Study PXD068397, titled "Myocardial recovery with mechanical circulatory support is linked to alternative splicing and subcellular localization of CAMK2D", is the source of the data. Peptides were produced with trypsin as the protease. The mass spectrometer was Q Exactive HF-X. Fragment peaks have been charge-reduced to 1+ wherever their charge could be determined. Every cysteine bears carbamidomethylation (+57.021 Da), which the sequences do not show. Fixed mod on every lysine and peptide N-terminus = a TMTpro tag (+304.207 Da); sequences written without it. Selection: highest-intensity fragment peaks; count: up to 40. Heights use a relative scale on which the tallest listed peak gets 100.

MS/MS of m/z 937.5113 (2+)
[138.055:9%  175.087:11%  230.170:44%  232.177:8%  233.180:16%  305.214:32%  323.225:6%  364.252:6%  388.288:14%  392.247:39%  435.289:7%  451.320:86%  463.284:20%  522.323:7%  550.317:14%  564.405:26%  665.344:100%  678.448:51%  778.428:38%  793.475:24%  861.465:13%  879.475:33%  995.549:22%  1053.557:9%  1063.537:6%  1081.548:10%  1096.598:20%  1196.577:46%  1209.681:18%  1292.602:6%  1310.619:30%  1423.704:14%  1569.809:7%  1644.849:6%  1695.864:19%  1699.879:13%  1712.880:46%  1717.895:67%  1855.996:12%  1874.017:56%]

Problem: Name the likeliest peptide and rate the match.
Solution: SASDLTW(+15.99)DNLK - 0.90

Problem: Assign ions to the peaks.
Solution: 665.344 b4; 451.320 y1; 1874.017 prec; 678.448 y3; 1196.577 b8; 392.247 b1; 778.428 b5; 879.475 b6; 305.214 whole tag; 1310.619 b9; 564.405 y2; 793.475 y4; 995.549 y5; 1096.598 y6; 463.284 b2; 1209.681 y7; 1423.704 b10; 550.317 b3; 861.465 b6-H2O; 1081.548 b7; 1053.557 a7; 522.323 a3; 435.289 a2; 1292.602 b9-H2O; 364.252 a1; 1063.537 b7-H2O

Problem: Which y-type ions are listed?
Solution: y1, y2, y3, y4, y5, y6 and y7.

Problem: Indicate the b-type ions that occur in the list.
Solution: b1, b2, b3, b4, b5, b6, b7, b8, b9 and b10.

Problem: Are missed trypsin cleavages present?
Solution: No missed sites.

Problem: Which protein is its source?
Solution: Serotransferrin (TF, P02787), residues 454 to 464.